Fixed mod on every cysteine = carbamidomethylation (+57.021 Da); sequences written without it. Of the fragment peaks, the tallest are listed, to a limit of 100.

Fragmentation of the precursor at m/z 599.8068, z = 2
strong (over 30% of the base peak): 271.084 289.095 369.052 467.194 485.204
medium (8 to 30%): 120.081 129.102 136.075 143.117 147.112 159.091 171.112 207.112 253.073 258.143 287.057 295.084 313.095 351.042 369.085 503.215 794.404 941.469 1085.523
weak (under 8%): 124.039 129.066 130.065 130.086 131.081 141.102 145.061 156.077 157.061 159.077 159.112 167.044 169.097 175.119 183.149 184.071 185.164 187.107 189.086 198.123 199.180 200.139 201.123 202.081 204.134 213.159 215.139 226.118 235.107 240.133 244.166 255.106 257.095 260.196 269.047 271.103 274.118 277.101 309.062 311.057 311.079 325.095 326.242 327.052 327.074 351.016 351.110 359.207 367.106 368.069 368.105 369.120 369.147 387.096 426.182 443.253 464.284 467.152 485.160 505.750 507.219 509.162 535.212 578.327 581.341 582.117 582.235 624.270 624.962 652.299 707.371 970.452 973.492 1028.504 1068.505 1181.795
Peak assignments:
* 120.081 = Imm-F
* 794.404 = y7
* 171.112 = b2
* 147.112 = y1
* 1085.523 = y10
* 143.117 = a2
* 129.102 = y1-18
* 258.143 = b3
* 941.469 = y8
* 130.086 = y1-17
* 707.371 = y6
* 260.196 = y2
* 578.327 = y5
* 240.133 = b3-18
* 1028.504 = y9
* 505.750 = y9-18^2+
* 464.284 = y4
* 1068.505 = y10-17
Candidates:
* LGSFSENGFIK [99%]
PTMs: none | Precursor mass error: -3.3 ppm | Protein's organism: Homo sapiens | Neutral mass: 1197.599 Da | Cleavage: one end was not made by the enzyme | Order not fixed by the main ion series: G8-F9

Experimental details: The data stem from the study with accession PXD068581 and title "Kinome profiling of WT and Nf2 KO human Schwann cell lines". In terms of species, the sample is from Homo sapiens. Cell lysates (1 mg protein) enriched on multiplexed kinase inhibitor beads (MIB), eluted, reduced, alkylated, trypsin digested, desalted; nanoLC C18 120-min gradient, Orbitrap data-dependent HCD MS/MS. Conditions of this sample: strain: hTERT ipn02.3 2lambda Schwann cell line; material: cultured Schwann cells; genotype: NF2 knockout; clone: NF2 knockout clone 3; medium: DMEM with 10% fetal bovine serum; extract: multiplexed kinase inhibitor bead (MIB) enrichment. Cleaved with trypsin. Acquisition: HCD on Q Exactive HF.